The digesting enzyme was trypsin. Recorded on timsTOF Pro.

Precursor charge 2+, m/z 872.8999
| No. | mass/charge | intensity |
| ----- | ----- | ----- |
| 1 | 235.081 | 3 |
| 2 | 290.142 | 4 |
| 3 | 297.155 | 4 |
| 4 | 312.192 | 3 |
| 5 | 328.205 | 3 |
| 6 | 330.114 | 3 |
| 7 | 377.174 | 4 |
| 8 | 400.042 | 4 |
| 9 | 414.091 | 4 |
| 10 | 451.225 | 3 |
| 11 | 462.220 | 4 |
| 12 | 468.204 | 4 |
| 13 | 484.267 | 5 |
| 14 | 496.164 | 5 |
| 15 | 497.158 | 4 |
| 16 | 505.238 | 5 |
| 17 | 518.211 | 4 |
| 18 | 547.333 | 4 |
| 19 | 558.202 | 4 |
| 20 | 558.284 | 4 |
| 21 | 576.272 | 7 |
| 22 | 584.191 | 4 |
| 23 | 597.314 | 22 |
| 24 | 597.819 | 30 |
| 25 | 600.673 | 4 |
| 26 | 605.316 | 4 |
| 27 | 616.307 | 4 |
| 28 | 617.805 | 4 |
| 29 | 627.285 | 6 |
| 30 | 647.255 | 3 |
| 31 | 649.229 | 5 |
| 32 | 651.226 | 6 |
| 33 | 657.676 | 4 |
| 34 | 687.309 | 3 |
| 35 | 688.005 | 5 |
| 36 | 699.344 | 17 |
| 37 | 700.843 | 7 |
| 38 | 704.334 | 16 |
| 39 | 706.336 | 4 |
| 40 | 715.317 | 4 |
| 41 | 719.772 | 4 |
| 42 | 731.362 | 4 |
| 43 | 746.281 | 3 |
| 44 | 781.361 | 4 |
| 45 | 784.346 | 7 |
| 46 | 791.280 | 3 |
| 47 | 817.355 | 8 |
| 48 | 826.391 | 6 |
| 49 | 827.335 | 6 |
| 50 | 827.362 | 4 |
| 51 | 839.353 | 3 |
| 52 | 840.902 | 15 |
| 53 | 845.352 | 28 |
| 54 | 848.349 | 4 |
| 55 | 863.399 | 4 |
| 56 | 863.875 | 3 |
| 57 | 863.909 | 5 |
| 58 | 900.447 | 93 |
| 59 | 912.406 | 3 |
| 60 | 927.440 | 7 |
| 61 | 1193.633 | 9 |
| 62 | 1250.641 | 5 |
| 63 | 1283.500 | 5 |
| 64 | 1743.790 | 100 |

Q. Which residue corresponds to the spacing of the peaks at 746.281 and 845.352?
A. gap=99.071; residue=valine (V); residue mass=99.068

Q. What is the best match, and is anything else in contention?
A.
  MSEM[Oxidation]GPPVPVGAAGASDR (almost certain, 99%)

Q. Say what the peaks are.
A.
290.14	y2
330.11	b3-H2O
377.17	y3
505.24	y5
576.27	y6
597.31	y13++
597.82	y13++ 13C
649.23	b6
687.31	y8-NH3
699.34	y15++
704.33	y8
746.28	b7
817.36	a8
827.34	b8-H2O
840.90	p-CH4SO++
845.35	b8
900.45	y10
1193.63	y13
1250.64	y14

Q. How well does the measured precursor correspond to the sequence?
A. By calculation the m/z is 872.9033, which means an error of -3.9 ppm.